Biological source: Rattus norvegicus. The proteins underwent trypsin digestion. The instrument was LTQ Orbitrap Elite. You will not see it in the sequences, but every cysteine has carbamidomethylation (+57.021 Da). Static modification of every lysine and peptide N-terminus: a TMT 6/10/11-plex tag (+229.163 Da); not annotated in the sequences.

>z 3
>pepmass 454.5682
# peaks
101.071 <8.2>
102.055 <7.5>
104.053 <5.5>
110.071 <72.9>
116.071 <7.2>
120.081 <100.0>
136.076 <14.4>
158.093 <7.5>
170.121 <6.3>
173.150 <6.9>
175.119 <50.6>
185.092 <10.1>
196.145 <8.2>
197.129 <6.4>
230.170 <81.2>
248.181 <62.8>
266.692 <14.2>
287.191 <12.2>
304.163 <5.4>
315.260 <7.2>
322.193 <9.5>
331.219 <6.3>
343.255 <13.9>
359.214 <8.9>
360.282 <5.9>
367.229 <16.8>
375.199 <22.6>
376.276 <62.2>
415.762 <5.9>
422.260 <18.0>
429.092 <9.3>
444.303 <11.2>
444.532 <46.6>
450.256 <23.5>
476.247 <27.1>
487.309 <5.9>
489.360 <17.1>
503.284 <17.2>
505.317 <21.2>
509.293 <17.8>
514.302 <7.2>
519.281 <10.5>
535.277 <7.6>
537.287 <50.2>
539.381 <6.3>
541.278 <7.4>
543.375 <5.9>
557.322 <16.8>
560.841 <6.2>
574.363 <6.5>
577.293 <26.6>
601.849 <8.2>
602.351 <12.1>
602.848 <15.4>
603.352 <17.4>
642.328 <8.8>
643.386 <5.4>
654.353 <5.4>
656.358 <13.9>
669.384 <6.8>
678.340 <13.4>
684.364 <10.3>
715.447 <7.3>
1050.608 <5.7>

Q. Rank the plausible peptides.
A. GYSFTTTAER, firm

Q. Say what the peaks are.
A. E immonium 102.055, F immonium 120.081, Y immonium 136.076, y1-NH3 158.093, y1 175.119, intact tag 230.170, b1 287.191, y2 304.163, y3 375.199, a2 422.260, b2 450.256, y4 476.247, a3 509.293, b3-H2O 519.281, b3 537.287, y5 577.293, y6 678.340